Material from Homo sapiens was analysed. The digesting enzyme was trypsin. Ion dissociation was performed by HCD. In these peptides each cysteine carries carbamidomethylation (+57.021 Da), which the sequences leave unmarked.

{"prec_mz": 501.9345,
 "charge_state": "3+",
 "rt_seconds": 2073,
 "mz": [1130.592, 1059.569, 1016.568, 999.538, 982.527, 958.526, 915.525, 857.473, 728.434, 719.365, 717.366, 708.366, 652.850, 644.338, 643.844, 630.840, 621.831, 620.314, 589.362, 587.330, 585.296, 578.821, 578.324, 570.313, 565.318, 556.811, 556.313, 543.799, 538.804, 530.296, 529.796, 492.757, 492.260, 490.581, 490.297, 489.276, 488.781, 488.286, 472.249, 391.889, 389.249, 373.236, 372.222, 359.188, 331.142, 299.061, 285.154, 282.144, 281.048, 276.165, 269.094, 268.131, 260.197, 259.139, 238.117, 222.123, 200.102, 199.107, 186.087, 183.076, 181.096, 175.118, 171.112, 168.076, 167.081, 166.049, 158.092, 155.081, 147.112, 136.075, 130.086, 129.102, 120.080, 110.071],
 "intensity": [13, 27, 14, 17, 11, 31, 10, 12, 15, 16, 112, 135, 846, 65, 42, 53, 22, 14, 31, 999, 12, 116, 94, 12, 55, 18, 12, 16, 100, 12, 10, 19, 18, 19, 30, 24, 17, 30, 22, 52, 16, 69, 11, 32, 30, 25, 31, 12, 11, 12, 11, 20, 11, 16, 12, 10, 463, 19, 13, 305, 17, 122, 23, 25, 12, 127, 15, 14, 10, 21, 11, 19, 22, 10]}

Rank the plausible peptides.
AQMPTTERVTLTR - almost certain

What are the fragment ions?
y1-NH3 158.092, int PT-CO 171.112, y1 175.118, int PT-H2O 181.096, b2-NH3 183.076, int PT 199.107, b2 200.102, y2-NH3 259.139, y2 276.165, b3 331.142, y3-NH3 372.222, y6++ 373.236, y3 389.249, y10+++ 391.889, y4 490.297, y9-H2O++ 529.796, y9-NH3++ 530.296, y9++ 538.804, y10-H2O++ 578.324, y10-NH3++ 578.821, int PTTER 585.296, y10++ 587.330, y5 589.362, y11-H2O++ 643.844, y11-NH3++ 644.338, y11++ 652.850, y12-NH3++ 708.366, y6-NH3 728.434, y7-NH3 857.473, y8-NH3 958.526, y9-NH3 1059.569